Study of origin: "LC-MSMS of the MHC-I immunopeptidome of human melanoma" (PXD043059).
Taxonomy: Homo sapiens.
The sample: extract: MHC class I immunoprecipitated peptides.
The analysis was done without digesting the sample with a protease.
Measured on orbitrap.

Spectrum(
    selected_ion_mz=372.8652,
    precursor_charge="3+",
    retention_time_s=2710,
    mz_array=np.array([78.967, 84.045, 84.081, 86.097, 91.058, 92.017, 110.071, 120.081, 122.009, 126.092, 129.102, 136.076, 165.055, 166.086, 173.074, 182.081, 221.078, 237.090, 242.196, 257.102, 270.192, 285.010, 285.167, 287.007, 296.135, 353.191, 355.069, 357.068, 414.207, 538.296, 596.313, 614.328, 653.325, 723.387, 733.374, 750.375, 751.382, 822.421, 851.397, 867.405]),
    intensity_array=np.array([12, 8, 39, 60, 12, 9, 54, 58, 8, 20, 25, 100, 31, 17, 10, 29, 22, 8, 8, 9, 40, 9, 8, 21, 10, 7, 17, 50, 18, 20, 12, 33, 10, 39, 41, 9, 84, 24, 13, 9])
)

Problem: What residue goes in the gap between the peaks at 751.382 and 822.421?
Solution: The residue matching the gap of 71.039 is alanine (A), residue mass 71.037.

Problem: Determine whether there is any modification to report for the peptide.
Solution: No reportable modification.

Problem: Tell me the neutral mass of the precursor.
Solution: Taking the proton mass 1.00728 off the m/z and then multiplying by 3 gives 1115.574 Da.

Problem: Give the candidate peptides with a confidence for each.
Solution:
1) RQELSHALY: 0.99

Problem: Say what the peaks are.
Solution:
y1	182.081
b2	285.167
b3	414.207
b5	614.328
b6	751.382
b7	822.421
b5-H2O	596.313
b6-H2O	733.374
a6	723.387
SHA internal	296.135
imm E-H2O	84.045
imm L/I	86.097
imm H	110.071
imm Y	136.076